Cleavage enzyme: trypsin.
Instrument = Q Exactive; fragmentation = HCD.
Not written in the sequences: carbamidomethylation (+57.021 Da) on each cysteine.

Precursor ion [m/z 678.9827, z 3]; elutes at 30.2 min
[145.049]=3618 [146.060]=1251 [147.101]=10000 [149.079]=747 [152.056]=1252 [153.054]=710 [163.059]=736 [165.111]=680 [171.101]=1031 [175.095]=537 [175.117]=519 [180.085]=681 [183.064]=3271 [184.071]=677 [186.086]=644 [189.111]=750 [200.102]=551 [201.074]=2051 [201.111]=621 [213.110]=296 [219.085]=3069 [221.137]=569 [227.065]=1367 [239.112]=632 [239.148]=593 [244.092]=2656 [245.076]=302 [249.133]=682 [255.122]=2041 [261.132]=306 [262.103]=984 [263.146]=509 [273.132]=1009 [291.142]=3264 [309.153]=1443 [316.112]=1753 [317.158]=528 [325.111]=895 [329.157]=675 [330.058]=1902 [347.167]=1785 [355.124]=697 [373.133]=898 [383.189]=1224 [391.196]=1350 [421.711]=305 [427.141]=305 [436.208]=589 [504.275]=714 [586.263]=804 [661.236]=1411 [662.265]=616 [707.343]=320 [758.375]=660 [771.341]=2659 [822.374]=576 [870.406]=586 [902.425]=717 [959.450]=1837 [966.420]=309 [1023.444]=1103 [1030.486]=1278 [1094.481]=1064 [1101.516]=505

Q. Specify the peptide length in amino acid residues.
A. 20 residues.

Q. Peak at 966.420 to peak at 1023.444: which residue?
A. For a gap of 57.024, the match is glycine (G), with residue mass 57.021.

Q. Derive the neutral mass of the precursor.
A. First m/z − 1.00728, then × 3: 2033.926 Da.

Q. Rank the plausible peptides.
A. THM(+15.99)TVGQVAAGGSGNM(+15.99)LSER [near certain, 99%]

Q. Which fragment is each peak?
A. 175.117 = y1 | 391.196 = y3 | 504.275 = y4 | 822.374 = y7 | 966.420 = y9 | 1023.444 = y10 | 1094.481 = y11 | 239.112 = b2 | 586.263 = b5 | 771.341 = b7 | 870.406 = b8 | 317.158 = y5-H2O++ | 758.375 = y7-CH4SO | 902.425 = y9-CH4SO | 959.450 = y10-CH4SO | 1030.486 = y11-CH4SO | 1101.516 = y12-CH4SO | 707.343 = b7-CH4SO

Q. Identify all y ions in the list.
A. y1, y3, y4, y7, y9, y10 and y11.